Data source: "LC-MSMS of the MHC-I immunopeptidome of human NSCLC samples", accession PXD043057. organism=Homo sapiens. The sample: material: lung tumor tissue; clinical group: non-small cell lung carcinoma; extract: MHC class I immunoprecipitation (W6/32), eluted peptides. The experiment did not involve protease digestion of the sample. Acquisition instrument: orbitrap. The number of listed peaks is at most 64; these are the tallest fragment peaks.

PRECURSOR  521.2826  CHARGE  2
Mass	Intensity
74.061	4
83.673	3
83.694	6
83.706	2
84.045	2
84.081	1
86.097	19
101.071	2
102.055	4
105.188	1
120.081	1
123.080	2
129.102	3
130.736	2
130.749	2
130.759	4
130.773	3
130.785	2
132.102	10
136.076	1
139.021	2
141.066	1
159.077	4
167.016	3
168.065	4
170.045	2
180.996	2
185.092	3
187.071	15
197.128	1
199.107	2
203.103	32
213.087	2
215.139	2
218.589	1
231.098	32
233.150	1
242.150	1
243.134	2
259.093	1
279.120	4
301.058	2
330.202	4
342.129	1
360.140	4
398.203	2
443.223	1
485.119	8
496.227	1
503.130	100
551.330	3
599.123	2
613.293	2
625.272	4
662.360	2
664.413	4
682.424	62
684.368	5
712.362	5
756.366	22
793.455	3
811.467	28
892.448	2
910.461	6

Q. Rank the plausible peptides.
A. TEEPRVPTI
Confidence: 0.99
Lower-ranked matches: none

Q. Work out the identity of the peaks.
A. [(74.061, "a1"), (84.045, "immonium E-H2O"), (86.097, "immonium L/I"), (102.055, "immonium E"), (132.102, "y1"), (197.128, "internal VP"), (199.107, "internal PT"), (203.103, "a2"), (213.087, "b2-H2O"), (215.139, "y2-H2O"), (231.098, "b2"), (233.150, "y2"), (259.093, "internal EE"), (330.202, "y3"), (342.129, "b3-H2O"), (360.140, "b3"), (551.330, "internal PRVPT"), (613.293, "b5"), (664.413, "y6-H2O"), (682.424, "y6"), (684.368, "a6"), (712.362, "b6"), (793.455, "y7-H2O"), (811.467, "y7"), (892.448, "b8-H2O"), (910.461, "b8")]

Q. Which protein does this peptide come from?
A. Sialoadhesin (SIGLEC1, Q9BZZ2), residues 136 to 144.